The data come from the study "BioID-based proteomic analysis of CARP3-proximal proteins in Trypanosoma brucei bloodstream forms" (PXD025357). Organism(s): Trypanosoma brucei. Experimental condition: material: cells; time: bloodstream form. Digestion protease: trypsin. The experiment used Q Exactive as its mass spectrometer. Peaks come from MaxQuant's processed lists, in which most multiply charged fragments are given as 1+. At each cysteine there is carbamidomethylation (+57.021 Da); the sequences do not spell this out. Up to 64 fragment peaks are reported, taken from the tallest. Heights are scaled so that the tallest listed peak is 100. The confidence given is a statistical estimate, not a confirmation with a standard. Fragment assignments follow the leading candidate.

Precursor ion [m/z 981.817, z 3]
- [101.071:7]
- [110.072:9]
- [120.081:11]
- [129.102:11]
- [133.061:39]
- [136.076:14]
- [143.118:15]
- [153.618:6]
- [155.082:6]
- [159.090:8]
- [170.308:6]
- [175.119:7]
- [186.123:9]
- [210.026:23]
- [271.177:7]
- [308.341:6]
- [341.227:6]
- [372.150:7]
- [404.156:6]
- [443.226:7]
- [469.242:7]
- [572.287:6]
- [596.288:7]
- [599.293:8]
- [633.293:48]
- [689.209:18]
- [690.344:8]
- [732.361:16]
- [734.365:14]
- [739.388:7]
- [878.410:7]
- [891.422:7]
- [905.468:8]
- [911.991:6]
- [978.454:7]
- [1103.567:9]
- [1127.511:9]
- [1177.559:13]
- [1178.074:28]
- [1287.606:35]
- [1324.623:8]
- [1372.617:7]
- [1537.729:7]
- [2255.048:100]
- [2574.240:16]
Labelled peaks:
175.119	y1
1127.511	y9
2255.048	y20
1177.559	y21++
2574.240	y23
1287.606	y23++
572.287	b7-H2O
101.071	a2
120.081	imm(F)
136.076	imm(Y)
Assignment: GAGIAGYVAQTGETVNIVDAYADDRFNR, possible